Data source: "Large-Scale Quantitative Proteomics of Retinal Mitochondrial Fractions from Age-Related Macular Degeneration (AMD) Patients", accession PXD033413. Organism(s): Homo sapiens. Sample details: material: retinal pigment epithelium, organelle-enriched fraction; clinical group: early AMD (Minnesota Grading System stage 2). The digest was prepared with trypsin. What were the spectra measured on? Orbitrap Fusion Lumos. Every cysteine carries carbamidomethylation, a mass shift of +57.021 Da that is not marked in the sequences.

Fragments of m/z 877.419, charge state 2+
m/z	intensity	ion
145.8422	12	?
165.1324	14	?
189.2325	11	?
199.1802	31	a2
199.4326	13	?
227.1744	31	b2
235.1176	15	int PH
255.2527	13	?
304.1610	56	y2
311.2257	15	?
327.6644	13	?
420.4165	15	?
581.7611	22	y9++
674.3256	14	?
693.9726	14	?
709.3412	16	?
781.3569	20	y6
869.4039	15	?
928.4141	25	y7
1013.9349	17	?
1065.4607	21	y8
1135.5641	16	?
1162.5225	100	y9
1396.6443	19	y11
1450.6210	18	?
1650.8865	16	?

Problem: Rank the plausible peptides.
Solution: IIMSFPHFYQADER - 99%

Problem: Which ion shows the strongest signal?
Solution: The peak at m/z 1162.5225 is y9: the last 9 residues (PHFYQADER), charge 1+.